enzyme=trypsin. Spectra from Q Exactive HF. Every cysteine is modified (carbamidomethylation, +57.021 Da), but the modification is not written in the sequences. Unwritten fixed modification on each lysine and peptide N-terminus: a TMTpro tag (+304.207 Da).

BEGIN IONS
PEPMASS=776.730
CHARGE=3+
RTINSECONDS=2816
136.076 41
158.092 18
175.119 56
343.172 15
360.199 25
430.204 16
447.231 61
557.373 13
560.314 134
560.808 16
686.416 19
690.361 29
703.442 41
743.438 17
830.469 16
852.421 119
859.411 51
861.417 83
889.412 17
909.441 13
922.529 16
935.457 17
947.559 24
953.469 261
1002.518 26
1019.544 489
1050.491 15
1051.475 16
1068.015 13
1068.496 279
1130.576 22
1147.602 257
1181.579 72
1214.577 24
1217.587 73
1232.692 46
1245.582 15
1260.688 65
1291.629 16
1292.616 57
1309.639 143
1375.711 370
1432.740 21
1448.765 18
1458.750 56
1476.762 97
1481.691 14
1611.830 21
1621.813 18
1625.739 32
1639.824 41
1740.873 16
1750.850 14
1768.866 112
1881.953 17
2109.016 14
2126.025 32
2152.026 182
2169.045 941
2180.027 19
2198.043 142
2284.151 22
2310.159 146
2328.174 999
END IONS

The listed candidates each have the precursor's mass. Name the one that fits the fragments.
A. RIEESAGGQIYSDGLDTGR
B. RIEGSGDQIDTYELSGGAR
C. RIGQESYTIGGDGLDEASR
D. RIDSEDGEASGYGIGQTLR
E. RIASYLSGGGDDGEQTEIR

Best fit: B
The counts of b and y ions that match are 3 for A, 20 for B, 1 for C, 1 for D and 1 for E.

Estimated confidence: almost certain, 99%
Peak annotations: {"y(1)": 175.119, "y(4)": 360.199, "y(5)": 447.231, "y(6)": 560.314, "y(8)": 852.421, "y(9)": 953.469, "y(10)": 1068.496, "y(11)": 1181.579, "y(12)": 1309.639, "y(14)": 1481.691, "y(16)": 1625.739, "b(3)": 703.442, "b(7)": 1019.544, "b(8)": 1147.602, "b(9)": 1260.688, "b(10)": 1375.711, "b(11)": 1476.762, "b(12)": 1639.824, "b(13)": 1768.866, "b(14)": 1881.953, "y(1)-NH3": 158.092, "y(4)-NH3": 343.172, "y(5)-NH3": 430.204, "y(9)-H2O": 935.457, "y(10)-H2O": 1050.491, "y(10)-NH3": 1051.475, "y(12)-H2O": 1291.629, "y(12)-NH3": 1292.616, "b(2)-NH3": 557.373, "b(3)-NH3": 686.416, "b(4)-NH3": 743.438, "b(5)-NH3": 830.469, "b(7)-NH3": 1002.518, "b(8)-NH3": 1130.576, "b(11)-H2O": 1458.750, "b(12)-H2O": 1621.813, "b(13)-H2O": 1750.850, "a(9)": 1232.692, "a(11)": 1448.765, "a(12)": 1611.830, "a(13)": 1740.873, "precursor": 2328.174, "imm. Y": 136.076}